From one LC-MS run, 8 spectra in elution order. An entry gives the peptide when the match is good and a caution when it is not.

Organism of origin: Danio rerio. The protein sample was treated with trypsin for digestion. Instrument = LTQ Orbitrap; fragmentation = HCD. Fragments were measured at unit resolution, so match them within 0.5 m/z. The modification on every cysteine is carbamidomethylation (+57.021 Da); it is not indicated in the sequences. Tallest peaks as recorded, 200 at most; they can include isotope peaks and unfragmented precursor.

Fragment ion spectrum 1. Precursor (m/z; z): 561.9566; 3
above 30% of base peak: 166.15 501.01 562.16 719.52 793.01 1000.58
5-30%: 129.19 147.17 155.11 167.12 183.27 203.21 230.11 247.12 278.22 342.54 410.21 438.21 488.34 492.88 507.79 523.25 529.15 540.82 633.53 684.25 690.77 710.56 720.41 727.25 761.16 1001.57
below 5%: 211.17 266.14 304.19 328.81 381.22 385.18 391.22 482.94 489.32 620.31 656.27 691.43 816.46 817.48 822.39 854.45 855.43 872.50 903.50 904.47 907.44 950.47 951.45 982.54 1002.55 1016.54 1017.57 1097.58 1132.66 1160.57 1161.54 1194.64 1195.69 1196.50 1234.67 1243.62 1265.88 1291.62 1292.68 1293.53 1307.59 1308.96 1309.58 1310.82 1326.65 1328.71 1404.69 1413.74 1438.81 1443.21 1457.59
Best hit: VM[Oxidation]GN[Deamidated]AGHPSSLKPIMK
Match confidence: strong, 95%
Formula: C72H122N20O22S2 | Measured neutral mass: 1682.848 Da
What each peak is: [(129.19, "y_1-H2O"), (147.17, "y_1"), (247.12, "b_2"), (278.22, "y_2"), (304.19, "b_3"), (488.34, "y_4"), (489.32, "y_4 iso1"), (501.01, "y_9++"), (529.15, "y_15+++ or b_6-H2O"), (633.53, "y_12++"), (656.27, "a_7"), (684.25, "b_7"), (690.77, "y_13++"), (710.56, "y_14-H2O++"), (719.52, "y_14++"), (761.16, "b_15-NH3++"), (793.01, "y_15++"), (816.46, "y_7"), (817.48, "y_7 iso1"), (903.50, "y_8"), (904.47, "y_8 iso1"), (1000.58, "y_9"), (1001.57, "y_9 iso1")]

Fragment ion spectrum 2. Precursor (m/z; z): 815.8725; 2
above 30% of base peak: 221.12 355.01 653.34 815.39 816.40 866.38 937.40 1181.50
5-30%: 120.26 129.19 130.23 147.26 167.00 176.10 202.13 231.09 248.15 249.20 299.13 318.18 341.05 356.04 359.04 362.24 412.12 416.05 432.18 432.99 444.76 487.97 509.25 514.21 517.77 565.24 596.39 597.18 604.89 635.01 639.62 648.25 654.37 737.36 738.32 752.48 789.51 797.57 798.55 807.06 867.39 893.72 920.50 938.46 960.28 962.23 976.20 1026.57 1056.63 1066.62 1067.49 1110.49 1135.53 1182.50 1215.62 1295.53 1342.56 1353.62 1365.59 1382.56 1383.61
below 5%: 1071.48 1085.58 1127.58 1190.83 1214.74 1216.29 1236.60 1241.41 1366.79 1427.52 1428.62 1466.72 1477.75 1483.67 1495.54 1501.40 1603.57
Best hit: FTSNN[Deamidated]EANVGSFNTK
Match confidence: moderate, 80%
Close rivals: FTSNNEAN[Deamidated]VGSFNTK (very weak, 15%)
Measured neutral mass: 1629.730 Da
What each peak is for the first candidate: [(129.19, "y_1-H2O"), (147.26, "y_1"), (221.12, "a_2"), (231.09, "b_2-H2O or y_2-NH3"), (248.15, "y_2"), (249.20, "b_2"), (318.18, "b_3-H2O"), (362.24, "y_3"), (432.18, "b_4-H2O"), (509.25, "y_4"), (565.24, "b_5"), (596.39, "y_5"), (648.25, "y_12++"), (653.34, "y_6"), (654.37, "y_6 iso1"), (737.36, "a_7"), (752.48, "y_7"), (807.06, "prec-H2O++"), (866.38, "y_8"), (867.39, "y_8 iso1"), (920.50, "y_9-NH3"), (937.40, "y_9"), (938.46, "y_9 iso1"), (1066.62, "y_10"), (1067.49, "y_10 iso1"), (1181.50, "y_11"), (1182.50, "y_11 iso1"), (1295.53, "y_12"), (1382.56, "y_13"), (1483.67, "y_14")]

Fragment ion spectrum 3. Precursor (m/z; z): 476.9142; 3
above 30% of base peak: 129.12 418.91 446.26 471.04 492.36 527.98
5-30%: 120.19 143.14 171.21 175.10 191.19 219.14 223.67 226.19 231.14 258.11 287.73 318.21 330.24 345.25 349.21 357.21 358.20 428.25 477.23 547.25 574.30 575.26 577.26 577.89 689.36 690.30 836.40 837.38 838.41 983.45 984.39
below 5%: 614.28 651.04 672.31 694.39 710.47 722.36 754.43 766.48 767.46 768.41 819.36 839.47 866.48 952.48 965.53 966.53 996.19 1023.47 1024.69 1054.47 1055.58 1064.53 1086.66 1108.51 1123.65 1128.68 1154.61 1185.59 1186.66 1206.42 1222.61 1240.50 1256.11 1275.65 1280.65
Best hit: QFVAFFDKPSSR
Match confidence: very strong, 99%
Formula: C67H97N17O18 | Measured neutral mass: 1427.721 Da | Peptide ends: one end was not made by the enzyme
What each peak is: [(120.19, "immonium F"), (175.10, "y_1"), (223.67, "y_4++ or b_4++"), (258.11, "b_2-H2O"), (287.73, "y_5++"), (345.25, "y_6++"), (349.21, "y_3"), (357.21, "b_3-H2O"), (358.20, "b_3-NH3"), (418.91, "y_7++"), (446.26, "y_4 or b_4"), (471.04, "prec-H2O+++"), (492.36, "y_8++ or b_8++"), (527.98, "y_9++"), (574.30, "y_5"), (577.26, "y_10++"), (651.04, "y_11++"), (672.31, "y_6-NH3"), (689.36, "y_6"), (690.30, "y_6 iso1"), (722.36, "b_6-H2O"), (819.36, "y_7-NH3"), (836.40, "y_7"), (837.38, "b_7-H2O"), (838.41, "b_7-H2O iso1"), (1054.47, "y_9"), (1055.58, "y_9 iso1")]

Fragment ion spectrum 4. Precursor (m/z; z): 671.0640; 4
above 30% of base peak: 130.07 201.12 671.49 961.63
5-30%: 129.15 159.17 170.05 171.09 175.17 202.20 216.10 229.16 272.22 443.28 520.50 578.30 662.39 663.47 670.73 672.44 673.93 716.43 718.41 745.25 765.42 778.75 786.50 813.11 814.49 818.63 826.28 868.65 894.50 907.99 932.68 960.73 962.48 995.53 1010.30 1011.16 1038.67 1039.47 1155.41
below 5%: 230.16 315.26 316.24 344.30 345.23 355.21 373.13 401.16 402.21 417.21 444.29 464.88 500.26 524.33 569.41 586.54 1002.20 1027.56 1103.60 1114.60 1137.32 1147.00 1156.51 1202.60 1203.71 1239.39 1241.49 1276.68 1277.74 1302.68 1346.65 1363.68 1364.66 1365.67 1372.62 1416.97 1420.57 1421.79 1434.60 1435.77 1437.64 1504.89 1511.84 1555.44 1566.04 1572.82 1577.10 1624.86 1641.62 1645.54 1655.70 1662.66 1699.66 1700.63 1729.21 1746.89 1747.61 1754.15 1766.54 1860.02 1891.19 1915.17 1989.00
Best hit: VESGAW[Dioxidation]VGYEHASYQGHQFVLER
Match confidence: strong, 90%
Formula: C120H169N33O38 | Measured neutral mass: 2680.227 Da
What each peak is: [(175.17, "y_1"), (201.12, "a_2"), (229.16, "b_2"), (316.24, "b_3"), (345.23, "a_4"), (355.21, "b_4-H2O"), (373.13, "b_4"), (417.21, "y_3"), (464.88, "y_7++"), (662.39, "b_6"), (663.47, "y_5"), (786.50, "y_13++"), (818.63, "y_21+++ or b_8"), (868.65, "b_16-H2O++"), (932.68, "y_15++"), (1010.30, "b_18++"), (1155.41, "y_19++"), (1276.68, "y_10"), (1363.68, "y_11")]

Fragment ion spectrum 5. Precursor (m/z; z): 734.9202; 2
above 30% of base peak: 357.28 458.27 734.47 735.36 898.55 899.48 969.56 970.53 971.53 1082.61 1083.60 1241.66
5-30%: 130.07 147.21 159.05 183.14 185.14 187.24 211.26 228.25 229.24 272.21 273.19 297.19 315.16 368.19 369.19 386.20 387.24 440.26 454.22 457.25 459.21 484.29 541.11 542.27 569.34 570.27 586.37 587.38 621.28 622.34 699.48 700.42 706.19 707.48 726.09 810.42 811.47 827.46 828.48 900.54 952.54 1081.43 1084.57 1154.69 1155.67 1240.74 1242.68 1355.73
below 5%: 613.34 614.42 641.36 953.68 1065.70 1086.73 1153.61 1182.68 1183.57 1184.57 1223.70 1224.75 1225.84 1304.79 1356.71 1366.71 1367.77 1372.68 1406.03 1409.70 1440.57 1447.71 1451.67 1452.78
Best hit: LNSALAAQLQ[Deamidated]TPIK
Match confidence: moderate, 80%
Close rivals: LNSALAAQ[Deamidated]LQTPIK (very weak, 15%)
Measured neutral mass: 1467.826 Da
What each peak is for the first candidate: [(130.07, "y_1-NH3"), (147.21, "y_1"), (228.25, "b_2"), (297.19, "b_3-H2O"), (315.16, "b_3"), (357.28, "y_3"), (368.19, "b_4-H2O"), (369.19, "b_4-NH3"), (386.20, "b_4"), (440.26, "y_4-H2O"), (458.27, "y_4"), (459.21, "y_4 iso1"), (542.27, "y_10++ or a_6"), (569.34, "y_5-H2O"), (587.38, "y_5"), (613.34, "a_7"), (621.28, "y_12++"), (641.36, "b_7"), (700.42, "y_6"), (726.09, "prec-H2O++"), (810.42, "y_7-H2O"), (828.48, "y_7"), (899.48, "y_8"), (900.54, "y_8 iso1"), (952.54, "y_9-H2O"), (970.53, "y_9"), (971.53, "y_9 iso1"), (1065.70, "y_10-H2O"), (1083.60, "y_10"), (1084.57, "y_10 iso1"), (1154.69, "y_11"), (1155.67, "y_11 iso1"), (1223.70, "y_12-H2O"), (1241.66, "y_12"), (1242.68, "y_12 iso1"), (1304.79, "b_13-H2O"), (1355.73, "y_13"), (1356.71, "y_13 iso1")]

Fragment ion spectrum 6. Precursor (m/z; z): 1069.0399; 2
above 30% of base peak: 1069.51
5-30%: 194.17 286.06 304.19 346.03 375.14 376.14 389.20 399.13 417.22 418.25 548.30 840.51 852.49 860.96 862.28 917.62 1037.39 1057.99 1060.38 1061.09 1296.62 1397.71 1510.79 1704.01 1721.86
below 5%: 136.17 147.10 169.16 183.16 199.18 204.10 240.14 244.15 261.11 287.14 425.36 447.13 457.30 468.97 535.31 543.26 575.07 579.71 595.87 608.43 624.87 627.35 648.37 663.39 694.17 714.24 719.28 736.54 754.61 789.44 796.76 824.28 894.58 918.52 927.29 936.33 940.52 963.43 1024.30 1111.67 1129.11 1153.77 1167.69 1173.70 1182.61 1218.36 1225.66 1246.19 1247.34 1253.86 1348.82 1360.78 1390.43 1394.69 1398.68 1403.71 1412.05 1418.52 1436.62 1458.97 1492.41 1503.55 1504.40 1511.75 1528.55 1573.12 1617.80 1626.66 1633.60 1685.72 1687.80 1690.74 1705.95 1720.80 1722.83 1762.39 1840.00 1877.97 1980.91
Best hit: [Acetyl]-M[Oxidation]NLPILTANANHQLTADNK
Match confidence: strong, 85%
Formula: C90H149N27O31S | Measured neutral mass: 2136.065 Da
What each peak is: [(147.10, "y_1"), (244.15, "y_2-NH3"), (261.11, "y_2"), (286.06, "b_2-H2O"), (304.19, "b_2"), (376.14, "y_3"), (389.20, "a_3"), (399.13, "b_3-H2O"), (417.22, "b_3"), (418.25, "b_3 iso1"), (447.13, "y_4"), (548.30, "y_5"), (627.35, "b_5"), (789.44, "y_7"), (860.96, "y_16++"), (894.58, "b_8-H2O"), (917.62, "y_17++"), (1060.38, "prec-H2O++"), (1111.67, "y_10"), (1225.66, "y_11"), (1296.62, "y_12"), (1348.82, "b_12"), (1397.71, "y_13"), (1398.68, "y_13 iso1"), (1510.79, "y_14"), (1511.75, "y_14 iso1"), (1690.74, "b_15"), (1720.80, "y_16")]

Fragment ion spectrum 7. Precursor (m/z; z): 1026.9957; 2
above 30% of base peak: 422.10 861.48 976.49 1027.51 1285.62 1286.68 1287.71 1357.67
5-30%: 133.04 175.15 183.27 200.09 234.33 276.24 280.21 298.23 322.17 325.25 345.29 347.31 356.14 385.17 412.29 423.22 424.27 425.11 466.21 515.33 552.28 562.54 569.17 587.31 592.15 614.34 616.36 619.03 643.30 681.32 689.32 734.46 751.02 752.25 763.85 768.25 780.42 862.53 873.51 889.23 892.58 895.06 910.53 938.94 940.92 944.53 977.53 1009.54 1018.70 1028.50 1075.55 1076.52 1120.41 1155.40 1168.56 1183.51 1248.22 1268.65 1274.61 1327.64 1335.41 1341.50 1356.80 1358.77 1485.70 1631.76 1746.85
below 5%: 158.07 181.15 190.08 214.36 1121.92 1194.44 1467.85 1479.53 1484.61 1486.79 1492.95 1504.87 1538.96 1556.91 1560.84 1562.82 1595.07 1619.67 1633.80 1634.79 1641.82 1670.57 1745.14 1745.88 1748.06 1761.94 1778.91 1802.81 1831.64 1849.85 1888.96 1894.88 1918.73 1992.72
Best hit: CFNFQAPLVN[Deamidated]GDSVQTVR
Match confidence: very strong, 98%
Formula: C89H137N25O29S | Measured neutral mass: 2051.977 Da
What each peak is: [(133.04, "a_1"), (158.07, "y_1-NH3"), (175.15, "y_1"), (280.21, "a_2"), (422.10, "b_3"), (552.28, "b_4-NH3"), (569.17, "b_4"), (643.30, "y_12++"), (689.32, "y_6"), (768.25, "b_6"), (861.48, "y_8"), (862.53, "y_8 iso1"), (873.51, "y_16++"), (976.49, "y_9"), (977.53, "y_9 iso1"), (1075.55, "y_10"), (1076.52, "y_10 iso1"), (1268.65, "y_12-NH3"), (1285.62, "y_12"), (1286.68, "y_12 iso1"), (1356.80, "y_13"), (1467.85, "y_14-NH3"), (1484.61, "y_14"), (1631.76, "y_15"), (1745.88, "y_16")]

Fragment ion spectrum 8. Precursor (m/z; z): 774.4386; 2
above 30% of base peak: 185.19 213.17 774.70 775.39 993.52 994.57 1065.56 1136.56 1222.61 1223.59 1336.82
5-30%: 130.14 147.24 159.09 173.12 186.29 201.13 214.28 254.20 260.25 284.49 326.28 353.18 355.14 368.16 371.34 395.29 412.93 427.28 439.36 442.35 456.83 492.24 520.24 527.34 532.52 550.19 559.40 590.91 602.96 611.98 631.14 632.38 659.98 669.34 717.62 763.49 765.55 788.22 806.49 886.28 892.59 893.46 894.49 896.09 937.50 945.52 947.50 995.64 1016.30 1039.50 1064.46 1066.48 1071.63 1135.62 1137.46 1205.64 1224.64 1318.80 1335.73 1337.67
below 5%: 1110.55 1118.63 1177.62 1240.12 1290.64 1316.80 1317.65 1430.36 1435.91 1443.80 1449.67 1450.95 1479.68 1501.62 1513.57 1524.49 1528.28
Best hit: VLLSAATENT[Formyl]FLLK
Match confidence: strong, 90%
Formula: C71H118N16O22 | Measured neutral mass: 1546.863 Da
What each peak is: [(130.14, "y_1-NH3"), (147.24, "y_1"), (185.19, "a_2"), (213.17, "b_2"), (260.25, "y_2"), (326.28, "b_3"), (395.29, "b_4-H2O"), (520.24, "y_4"), (527.34, "a_6"), (559.40, "y_10-H2O++"), (602.96, "y_11-H2O++"), (611.98, "y_11++"), (632.38, "y_5-NH3"), (763.49, "y_6"), (765.55, "prec-H2O++"), (892.59, "y_7"), (993.52, "y_8"), (1064.46, "y_9"), (1118.63, "y_10-NH3"), (1135.62, "y_10"), (1205.64, "y_11-NH3"), (1222.61, "y_11"), (1317.65, "y_12-H2O"), (1318.80, "y_12-NH3"), (1335.73, "y_12")]